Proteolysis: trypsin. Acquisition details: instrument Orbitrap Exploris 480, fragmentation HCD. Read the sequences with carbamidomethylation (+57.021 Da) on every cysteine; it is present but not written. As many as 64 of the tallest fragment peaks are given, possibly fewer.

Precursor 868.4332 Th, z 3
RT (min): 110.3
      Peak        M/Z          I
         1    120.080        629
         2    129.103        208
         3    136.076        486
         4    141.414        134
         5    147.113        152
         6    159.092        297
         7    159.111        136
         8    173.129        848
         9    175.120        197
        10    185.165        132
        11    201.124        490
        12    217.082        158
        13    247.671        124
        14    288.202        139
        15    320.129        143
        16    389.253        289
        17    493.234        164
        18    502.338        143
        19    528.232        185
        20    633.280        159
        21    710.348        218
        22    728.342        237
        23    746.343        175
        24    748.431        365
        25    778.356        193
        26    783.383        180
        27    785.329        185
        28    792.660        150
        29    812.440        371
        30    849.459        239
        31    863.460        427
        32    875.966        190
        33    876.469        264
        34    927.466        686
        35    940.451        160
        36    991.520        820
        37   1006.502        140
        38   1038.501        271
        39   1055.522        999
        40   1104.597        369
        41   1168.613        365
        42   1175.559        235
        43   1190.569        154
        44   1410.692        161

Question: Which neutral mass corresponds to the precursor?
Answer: The calculation (m/z − 1.00728) × 3 returns 2602.278 Da.

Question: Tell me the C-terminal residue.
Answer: The residue is arginine (R).

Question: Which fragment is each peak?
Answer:
y1 +R	175.120
y2 +L	288.202
y3 +T	389.253
y4 +L	502.338
y6 +YM(ox)	812.440
y7 +D	927.466
y8 +Q	1055.522
y9 +L	1168.613
b2 +TV	201.124
b6	633.280
y8-CH4SO	991.520
y8-NH3	1038.501
b7-H2O	728.342
b12-H2O	1175.559
a2	173.129
int(SE)	217.082
Imm-Y	136.076

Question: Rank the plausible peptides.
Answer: TVSESELSTSATELLQDYM(ox)LTLR 99%

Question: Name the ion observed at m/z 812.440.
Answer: m/z 812.440 is y6: the last 6 residues (YMLTLR), charge 1+.

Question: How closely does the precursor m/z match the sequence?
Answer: Theory gives m/z 868.4301; the error is then +3.6 ppm.

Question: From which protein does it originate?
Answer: CCM2 scaffold protein (Ccm2, A0A8I5ZT10), residues 330 to 352.

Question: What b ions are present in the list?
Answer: b2 and b6.